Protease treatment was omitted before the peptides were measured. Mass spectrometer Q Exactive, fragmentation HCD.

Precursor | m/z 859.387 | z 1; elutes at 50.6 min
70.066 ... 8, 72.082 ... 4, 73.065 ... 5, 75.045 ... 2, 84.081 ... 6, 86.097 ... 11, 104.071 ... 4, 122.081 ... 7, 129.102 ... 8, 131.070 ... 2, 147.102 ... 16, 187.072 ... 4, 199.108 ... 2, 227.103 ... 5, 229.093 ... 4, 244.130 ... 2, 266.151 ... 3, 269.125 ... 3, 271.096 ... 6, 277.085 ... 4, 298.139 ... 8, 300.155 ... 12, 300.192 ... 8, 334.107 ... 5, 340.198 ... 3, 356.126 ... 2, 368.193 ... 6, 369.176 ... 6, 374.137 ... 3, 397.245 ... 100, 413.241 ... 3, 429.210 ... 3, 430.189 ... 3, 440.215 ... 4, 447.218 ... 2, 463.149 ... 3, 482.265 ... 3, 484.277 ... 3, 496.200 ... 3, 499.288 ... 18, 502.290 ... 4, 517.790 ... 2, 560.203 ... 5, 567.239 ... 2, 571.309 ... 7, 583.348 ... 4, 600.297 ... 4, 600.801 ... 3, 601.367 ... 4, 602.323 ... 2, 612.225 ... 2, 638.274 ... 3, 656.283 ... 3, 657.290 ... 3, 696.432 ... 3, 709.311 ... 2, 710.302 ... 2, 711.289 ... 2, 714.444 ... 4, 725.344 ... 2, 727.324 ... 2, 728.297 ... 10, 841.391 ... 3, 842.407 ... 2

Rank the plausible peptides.
GEM(ox)EPPAL - 99%

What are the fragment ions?
y(4) (397.245), Imm-L/I (86.097), b(7) (728.297), Imm-P (70.066), y(3) (300.192), int EP (227.103), b(5) (560.203), b(3) (334.107), int EM(ox) (277.085), b(2) (187.072), b(4) (463.149), int M(ox)EP (374.137), int PPA (266.151), int M(ox)EP-H2O (356.126), int EP-CO (199.108)

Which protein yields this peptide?
Telomere length regulation protein TEL2 homolog (TELO2, Q9Y4R8), residues 40 to 47.